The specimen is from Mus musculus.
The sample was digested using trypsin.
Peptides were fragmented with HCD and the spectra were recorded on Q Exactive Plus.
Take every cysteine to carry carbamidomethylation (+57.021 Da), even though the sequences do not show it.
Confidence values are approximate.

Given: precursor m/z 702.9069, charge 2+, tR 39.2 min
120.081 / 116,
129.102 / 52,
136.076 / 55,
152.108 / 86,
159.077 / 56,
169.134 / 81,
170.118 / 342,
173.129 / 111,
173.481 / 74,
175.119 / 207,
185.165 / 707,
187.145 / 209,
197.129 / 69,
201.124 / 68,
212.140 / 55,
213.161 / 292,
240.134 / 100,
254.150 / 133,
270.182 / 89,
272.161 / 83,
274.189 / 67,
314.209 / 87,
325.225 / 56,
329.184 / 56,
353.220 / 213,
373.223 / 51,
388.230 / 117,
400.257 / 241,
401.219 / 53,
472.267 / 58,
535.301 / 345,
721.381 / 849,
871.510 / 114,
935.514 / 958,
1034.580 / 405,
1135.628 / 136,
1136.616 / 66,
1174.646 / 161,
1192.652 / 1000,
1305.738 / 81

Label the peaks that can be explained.
175.119: y1 +R; 274.189: y2 +V; 388.230: y3 +N; 535.301: y4 +F; 721.381: y5 +W; 935.514: y6 +K[+86.0368]; 1034.580: y7 +V; 1135.628: y8 +T; 1192.652: y9 +G; 1305.738: y10 +L; 213.161: b2 +VL; 270.182: b3 +G; 1174.646: y9-H2O; 353.220: b4-H2O; 185.165: a2; 159.077: int GT; 173.129: int TV-CO; 201.124: int TV; 254.150: int LGT-H2O; 272.161: int LGT; 314.209: int VK[+86.0368]; 373.223: int K[+86.0368]W-CO; 401.219: int K[+86.0368]W; 120.081: F immonium

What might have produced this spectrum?
VLGTVK[+86.0368]WFNVR, probability 0.90

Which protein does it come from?
Y-box-binding protein 1 (Ybx1, P62960), residues 57 to 67; the same sequence is also encoded elsewhere (other genes: 3).